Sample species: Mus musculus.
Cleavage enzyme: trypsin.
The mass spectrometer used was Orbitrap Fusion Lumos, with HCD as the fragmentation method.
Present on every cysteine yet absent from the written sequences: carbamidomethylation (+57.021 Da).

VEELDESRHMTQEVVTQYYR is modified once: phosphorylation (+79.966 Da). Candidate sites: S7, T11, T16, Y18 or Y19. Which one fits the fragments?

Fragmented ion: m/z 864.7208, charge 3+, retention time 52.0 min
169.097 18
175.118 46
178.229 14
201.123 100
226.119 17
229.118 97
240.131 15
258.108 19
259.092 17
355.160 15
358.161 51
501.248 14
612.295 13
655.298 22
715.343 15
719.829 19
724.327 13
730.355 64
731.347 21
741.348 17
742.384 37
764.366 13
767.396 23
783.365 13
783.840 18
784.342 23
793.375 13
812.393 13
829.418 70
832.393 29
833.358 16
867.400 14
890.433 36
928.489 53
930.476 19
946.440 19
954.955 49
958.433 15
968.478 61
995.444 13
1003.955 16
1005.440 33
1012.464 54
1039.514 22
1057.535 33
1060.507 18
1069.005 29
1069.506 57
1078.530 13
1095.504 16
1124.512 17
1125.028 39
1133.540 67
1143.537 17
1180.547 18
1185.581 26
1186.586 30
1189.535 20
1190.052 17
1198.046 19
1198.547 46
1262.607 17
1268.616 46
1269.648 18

What is seen for b8 at 958.433 and b9 at 1095.504 fits T11 and does not fit S7. Ion evidence (y5 at 730.355, y6 at 829.418 and y7 at 928.489) fits T11, not T16. T11 accounts for y5 at 730.355, y6 at 829.418 and y7 at 928.489, which Y18 cannot do. It is on T11, making the peptide VEELDESRHMT(+79.97)QEVVTQYYR.

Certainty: confident
Assigned peaks: [(175.118, "y1"), (201.123, "a2"), (229.118, "b2"), (258.108, "internal-QE"), (259.092, "internal-EE"), (358.161, "b3"), (501.248, "y3"), (655.298, "b11-98^2+"), (730.355, "y5"), (783.840, "b13-98^2+"), (784.342, "b7-18"), (812.393, "y6-17"), (829.418, "y6"), (890.433, "y14-98^2+"), (928.489, "y7"), (954.955, "y15-98^2+"), (958.433, "b8"), (995.444, "y15-17^2+"), (1003.955, "y15^2+"), (1012.464, "y16-98^2+"), (1039.514, "y8-18"), (1057.535, "y8"), (1069.005, "y17-98^2+"), (1069.506, "y17-98^2+ 13C"), (1095.504, "b9"), (1133.540, "y18-98^2+"), (1185.581, "y9"), (1186.586, "y9 13C"), (1198.046, "y19-98^2+"), (1198.547, "y19-98^2+ 13C"), (1268.616, "y10-98")]